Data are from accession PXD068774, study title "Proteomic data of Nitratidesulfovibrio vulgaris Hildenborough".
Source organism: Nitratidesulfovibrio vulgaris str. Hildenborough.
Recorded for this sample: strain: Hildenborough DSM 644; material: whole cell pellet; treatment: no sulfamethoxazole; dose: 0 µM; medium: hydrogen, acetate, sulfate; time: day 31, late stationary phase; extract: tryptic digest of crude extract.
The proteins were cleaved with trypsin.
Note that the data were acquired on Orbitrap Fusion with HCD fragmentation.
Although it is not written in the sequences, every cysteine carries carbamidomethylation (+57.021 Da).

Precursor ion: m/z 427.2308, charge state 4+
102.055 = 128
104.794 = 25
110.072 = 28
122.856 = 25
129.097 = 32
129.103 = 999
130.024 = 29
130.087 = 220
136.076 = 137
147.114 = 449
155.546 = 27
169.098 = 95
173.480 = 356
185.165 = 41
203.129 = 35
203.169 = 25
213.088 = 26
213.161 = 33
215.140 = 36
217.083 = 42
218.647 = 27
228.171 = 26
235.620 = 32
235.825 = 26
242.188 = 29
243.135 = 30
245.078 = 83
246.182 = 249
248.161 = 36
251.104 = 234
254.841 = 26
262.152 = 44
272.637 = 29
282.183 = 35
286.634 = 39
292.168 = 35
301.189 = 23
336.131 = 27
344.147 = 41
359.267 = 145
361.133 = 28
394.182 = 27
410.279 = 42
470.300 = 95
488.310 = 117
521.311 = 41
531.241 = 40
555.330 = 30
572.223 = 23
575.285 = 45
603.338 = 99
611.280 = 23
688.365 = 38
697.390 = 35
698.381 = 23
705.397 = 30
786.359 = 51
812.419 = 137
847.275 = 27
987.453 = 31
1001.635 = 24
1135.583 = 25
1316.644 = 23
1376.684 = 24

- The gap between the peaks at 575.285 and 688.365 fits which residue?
  Observed 113.080, residue mass 113.084, matched to leucine or isoleucine (L/I).

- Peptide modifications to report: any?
  The answer is no.

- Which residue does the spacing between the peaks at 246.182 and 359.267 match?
  The step is 113.085; leucine or isoleucine (L/I) has residue mass 113.084 and matches it.

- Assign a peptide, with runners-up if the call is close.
  DYKPAIKESADELVK
Assignment confidence: 99%
Lower-ranked matches: nothing close

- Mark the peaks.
    102.055 Imm-E
  129.103 y1-H2O
  130.087 y1-NH3
  136.076 Imm-Y
  147.114 y1
  228.171 y2-H2O
  246.182 y2
  251.104 a2
  282.183 internal-PAI
  359.267 y3
  410.279 internal-KPAI
  470.300 y4-H2O
  488.310 y4
  575.285 b5
  603.338 y5
  688.365 b6